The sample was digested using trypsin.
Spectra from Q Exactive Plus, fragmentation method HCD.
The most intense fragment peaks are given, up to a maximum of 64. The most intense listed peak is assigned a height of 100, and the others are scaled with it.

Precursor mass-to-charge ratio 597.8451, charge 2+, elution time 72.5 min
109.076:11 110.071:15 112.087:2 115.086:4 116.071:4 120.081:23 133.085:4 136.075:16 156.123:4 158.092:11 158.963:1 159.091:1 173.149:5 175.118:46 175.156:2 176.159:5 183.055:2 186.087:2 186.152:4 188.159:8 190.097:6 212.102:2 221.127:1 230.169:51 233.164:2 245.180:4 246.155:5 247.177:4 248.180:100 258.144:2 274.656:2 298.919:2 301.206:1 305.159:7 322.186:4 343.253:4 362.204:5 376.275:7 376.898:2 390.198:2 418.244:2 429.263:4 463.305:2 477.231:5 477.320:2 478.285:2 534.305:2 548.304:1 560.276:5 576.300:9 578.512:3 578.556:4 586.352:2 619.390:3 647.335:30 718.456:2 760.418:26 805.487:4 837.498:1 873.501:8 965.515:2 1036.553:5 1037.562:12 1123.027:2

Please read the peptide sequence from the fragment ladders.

With m/z 597.8451 and charge 2+, the precursor has a neutral mass of 1193.676 Da.

Starting from water plus a proton (19.018), the y series reads from the C-terminus:
y1 175.118: +156.100 = R
y2 322.186: +147.068 = F
y? 619.390: +297.204 = residues left unassigned
y? 718.456: +99.066 = V
y? 805.487: +87.031 = S
Remaining mass between the last y ion and MH+: 389.20 = C(+57.02) with the terminal +229.16

With a proton (1.007) as the starting point, the b ladder from the N-terminus reads:
b1 390.198: +389.191 = C(+57.02) with the terminal +229.16
b2 477.231: +87.033 = S
b3 576.300: +99.069 = V
b4 647.335: +71.035 = A
b5 760.418: +113.083 = L/I
b6 873.501: +113.083 = L/I
The whole peptide (MH+ - H2O) lies 303.17 above the last b ion, matching a gap that fits F + R (order open)

The match is [+229.1629]-C[+57.0215]SVALLFR (calculated mass 1193.679 Da). These steps cannot tell L from I.

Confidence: very strong
Ion assignments: y1 at 175.118, y2 at 322.186, y5 at 619.390, y6 at 718.456, y7 at 805.487, b1 at 390.198, b2 at 477.231, b3 at 576.300, b4 at 647.335, b5 at 760.418, b6 at 873.501, y1-NH3 at 158.092, y2-NH3 at 305.159, y3-NH3 at 418.244, a1 at 362.204, a3 at 548.304, int SVA at 258.144, imm. R-NH3 at 112.087, imm. F at 120.081, whole tag at 230.169